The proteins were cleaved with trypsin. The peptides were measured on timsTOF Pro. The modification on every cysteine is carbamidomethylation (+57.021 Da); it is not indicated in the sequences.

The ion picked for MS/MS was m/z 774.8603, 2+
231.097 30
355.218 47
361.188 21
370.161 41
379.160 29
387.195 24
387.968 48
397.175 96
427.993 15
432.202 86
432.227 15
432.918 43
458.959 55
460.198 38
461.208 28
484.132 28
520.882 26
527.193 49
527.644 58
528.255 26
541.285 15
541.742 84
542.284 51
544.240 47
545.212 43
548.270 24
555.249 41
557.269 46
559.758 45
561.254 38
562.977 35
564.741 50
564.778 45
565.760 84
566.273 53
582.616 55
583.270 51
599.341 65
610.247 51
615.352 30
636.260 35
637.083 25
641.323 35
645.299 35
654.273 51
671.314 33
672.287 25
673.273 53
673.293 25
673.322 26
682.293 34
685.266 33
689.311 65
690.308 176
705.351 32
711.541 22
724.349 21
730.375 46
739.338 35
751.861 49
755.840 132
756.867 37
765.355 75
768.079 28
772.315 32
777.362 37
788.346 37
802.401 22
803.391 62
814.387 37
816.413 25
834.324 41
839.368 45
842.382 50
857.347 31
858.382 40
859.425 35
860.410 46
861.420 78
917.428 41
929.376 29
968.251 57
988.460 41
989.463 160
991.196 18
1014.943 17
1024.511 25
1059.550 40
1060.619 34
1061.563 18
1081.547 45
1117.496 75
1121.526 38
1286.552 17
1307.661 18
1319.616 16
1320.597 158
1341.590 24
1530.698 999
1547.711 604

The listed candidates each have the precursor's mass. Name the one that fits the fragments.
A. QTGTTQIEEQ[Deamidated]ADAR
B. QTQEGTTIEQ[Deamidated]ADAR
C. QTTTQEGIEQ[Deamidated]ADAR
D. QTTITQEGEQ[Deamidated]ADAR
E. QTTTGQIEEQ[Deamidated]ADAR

(C)

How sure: strong
Fragment assignments:
y3 361.188
b4 432.202
y4 432.227
y5-NH3 544.240
y5 561.254
b6-NH3 672.287
y6-NH3 673.273
b6 689.311
y6 690.308
y7 803.391
b8-NH3 842.382
b8 859.425
y8 860.410
b9 988.460
y9 989.463
b10 1117.496
b12-NH3 1286.552
y12 1319.616